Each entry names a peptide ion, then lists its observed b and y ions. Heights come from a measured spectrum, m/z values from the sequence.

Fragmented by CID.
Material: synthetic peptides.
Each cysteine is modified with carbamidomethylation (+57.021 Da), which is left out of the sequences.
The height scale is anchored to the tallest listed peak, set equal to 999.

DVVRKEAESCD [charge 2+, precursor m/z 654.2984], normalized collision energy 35
215.103/30 [b2]
294.075/190 [y2]
314.171/30 [b3]
364.208/30 [b6^2+]
381.107/180 [y3]
464.248/100 [b8^2+]
470.272/130 [b4]
497.717/60 [y8^2+]
507.764/130 [b9^2+]
510.150/30 [y4]
547.251/200 [y9^2+]
581.187/250 [y5]
587.780/609 [b10^2+]
596.785/999 [y10^2+]
598.367/80 [b5]
710.230/80 [y6]
727.410/120 [b6]
798.447/290 [b7]
838.325/80 [y7]
927.489/809 [b8]
994.426/60 [y8]
1014.521/110 [b9]
1093.494/40 [y9]

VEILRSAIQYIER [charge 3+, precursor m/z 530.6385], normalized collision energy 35
175.119/23 [y1]
229.118/340 [b2]
290.658/23 [y4^2+]
304.162/79 [y2]
342.202/68 [b3]
354.687/79 [y5^2+]
385.232/114 [b7^2+]
411.229/68 [y6^2+]
417.246/159 [y3]
441.774/170 [b8^2+]
455.286/34 [b4]
505.803/340 [b9^2+]
568.315/102 [y9^2+]
580.309/454 [y4]
587.335/102 [b10^2+]
611.388/23 [b5]
624.857/375 [y10^2+]
643.877/45 [b11^2+]
681.399/999 [y11^2+]
708.367/340 [y5]
745.920/204 [y12^2+]
769.457/159 [b7]
821.452/68 [y6]
882.541/102 [b8]
1010.599/34 [b9]

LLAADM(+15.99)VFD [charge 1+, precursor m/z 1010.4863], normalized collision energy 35
484.277/50 [b5]
527.217/60 [y4]
631.312/130 [b6]
642.244/60 [y5]
713.281/100 [y6]
730.380/829 [b7]
784.318/300 [y7]
877.449/999 [b8]
897.402/100 [y8]

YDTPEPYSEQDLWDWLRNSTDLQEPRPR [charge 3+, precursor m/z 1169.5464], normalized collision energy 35
448.259/278 [y7^2+]
525.326/222 [y4]
606.241/19 [b5]
654.368/37 [y5]
656.834/37 [y11^2+]
791.426/37 [y13^2+]
866.357/37 [b7]
884.466/999 [y14^2+]
895.511/203 [y7]
941.980/55 [y15^2+]
1010.538/37 [y8]
1035.019/55 [y16^2+]
1082.431/92 [b9]
1091.561/611 [y17^2+]
1097.990/37 [b17^2+]
1111.585/37 [y9]
1149.075/92 [y18^2+]
1155.011/55 [b18^2+]
1213.104/37 [y19^2+]
1249.051/19 [b20^2+]
1277.625/74 [y20^2+]
1306.564/74 [b21^2+]
1312.660/92 [y11]
1321.141/74 [y21^2+]
1325.517/92 [b11]
1402.673/55 [y22^2+]
1438.601/37 [b12]
1451.199/333 [y23^2+]
1491.657/92 [b24^2+]
1515.721/37 [y24^2+]
1564.247/37 [y25^2+]
1614.771/19 [y26^2+]
1618.234/55 [b26^2+]
1739.707/92 [b14]

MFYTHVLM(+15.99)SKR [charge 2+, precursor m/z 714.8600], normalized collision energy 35
279.116/168 [b2]
303.214/45 [y2]
340.647/22 [b5^2+]
390.246/146 [y3]
442.180/157 [b3]
443.750/213 [y7^2+]
494.274/247 [y8^2+]
520.241/11 [b8^2+]
537.281/213 [y4]
543.227/393 [b4]
575.805/797 [y9^2+]
627.804/146 [b10^2+]
649.340/292 [y10^2+]
650.365/999 [y5]
680.286/303 [b5]
749.434/606 [y6]
779.354/584 [b6]
886.493/819 [y7]
892.439/247 [b7]
987.540/438 [y8]
1039.474/123 [b8]
1126.506/45 [b9]
1150.604/247 [y9]
1254.601/247 [b10]
1297.672/22 [y10]

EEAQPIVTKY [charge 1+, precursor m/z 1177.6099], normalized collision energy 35
411.224/230 [y3]
458.188/70 [b4]
510.292/160 [y4]
555.241/20 [b5]
623.376/40 [y5]
668.325/190 [b6]
720.429/999 [y6]
767.393/609 [b7]
848.488/30 [y7]
868.441/400 [b8]
919.525/420 [y8]
996.536/220 [b9]
1048.567/110 [y9]

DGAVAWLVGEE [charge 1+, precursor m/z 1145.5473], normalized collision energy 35
414.198/10 [b5]
433.193/20 [y4]
546.277/90 [y5]
600.278/130 [b6]
713.362/490 [b7]
732.356/150 [y6]
803.393/70 [y7]
812.430/829 [b8]
869.452/250 [b9]
902.462/40 [y8]
973.499/10 [y9]
998.494/999 [b10]

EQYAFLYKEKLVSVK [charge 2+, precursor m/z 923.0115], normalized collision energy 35
333.213/279 [y3]
421.172/103 [b3]
432.282/220 [y4]
492.209/88 [b4]
545.366/279 [y5]
547.334/29 [y9^2+]
603.876/44 [y10^2+]
639.277/147 [b5]
673.461/279 [y6]
677.411/176 [y11^2+]
707.374/132 [b11^2+]
712.929/294 [y12^2+]
752.361/206 [b6]
756.909/44 [b12^2+]
794.461/896 [y13^2+]
800.424/73 [b13^2+]
802.503/485 [y7]
849.959/338 [b14^2+]
858.490/529 [y14^2+]
915.425/470 [b7]
930.598/338 [y8]
1043.520/88 [b8]
1093.662/999 [y9]
1172.562/235 [b9]
1206.746/646 [y10]
1300.657/147 [b10]
1353.814/441 [y11]
1413.741/118 [b11]
1424.851/250 [y12]
1512.810/367 [b12]
1587.915/132 [y13]
1599.842/59 [b13]
1698.910/29 [b14]

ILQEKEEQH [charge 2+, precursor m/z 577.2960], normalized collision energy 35
227.175/225 [b2]
271.614/75 [y4^2+]
284.135/175 [y2]
335.661/75 [y5^2+]
355.234/375 [b3]
371.211/50 [b6^2+]
413.178/599 [y3]
464.212/225 [y7^2+]
499.761/475 [b8^2+]
520.754/475 [y8^2+]
542.221/774 [y4]
670.315/999 [y5]
799.358/475 [y6]
870.457/874 [b7]
927.417/649 [y7]
998.515/849 [b8]
1040.501/50 [y8]

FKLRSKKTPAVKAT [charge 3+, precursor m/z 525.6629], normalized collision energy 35
191.103/69 [y2]
276.171/34 [b2]
293.682/224 [y6^2+]
319.198/34 [y3]
344.205/69 [y7^2+]
380.745/103 [b6^2+]
408.253/86 [y8^2+]
418.266/52 [y4]
444.793/999 [b7^2+]
472.300/69 [y9^2+]
489.303/69 [y5]
495.316/758 [b8^2+]
515.816/34 [y10^2+]
543.843/34 [b9^2+]
545.356/17 [b4]
579.361/34 [b10^2+]
586.356/517 [y6]
593.867/17 [y11^2+]
628.896/276 [b11^2+]
650.409/224 [y12^2+]
687.404/207 [y7]
692.943/809 [b12^2+]
714.456/69 [y13^2+]
728.462/258 [b13^2+]
760.483/189 [b6]
815.499/34 [y8]
888.578/86 [b7]
989.625/52 [b8]

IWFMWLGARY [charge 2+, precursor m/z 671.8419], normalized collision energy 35
300.171/250 [b2]
338.182/80 [y2]
409.219/90 [y3]
447.239/180 [b3]
466.241/529 [y4]
522.260/50 [y8^2+]
578.280/90 [b4]
579.325/230 [y5]
581.305/999 [b9^2+]
615.300/50 [y9^2+]
764.359/120 [b5]
765.404/340 [y6]
877.443/320 [b6]
896.445/170 [y7]
934.464/60 [b7]
1005.502/60 [b8]
1043.513/450 [y8]
1161.603/110 [b9]
1229.592/10 [y9]

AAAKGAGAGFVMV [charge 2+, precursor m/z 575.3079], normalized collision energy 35
249.127/270 [y2]
342.214/50 [b4]
348.195/50 [y3]
399.235/20 [b5]
401.714/50 [b10^2+]
451.248/330 [b11^2+]
468.752/10 [y10^2+]
470.272/120 [b6]
495.264/30 [y4]
504.271/150 [y11^2+]
516.768/999 [b12^2+]
527.294/70 [b7]
539.789/70 [y12^2+]
552.285/220 [y5]
598.331/80 [b8]
623.322/30 [y6]
655.352/40 [b9]
680.344/90 [y7]
751.381/10 [y8]
802.421/220 [b10]
808.402/70 [y9]
901.489/789 [b11]
936.497/30 [y10]
1007.534/20 [y11]
1032.530/50 [b12]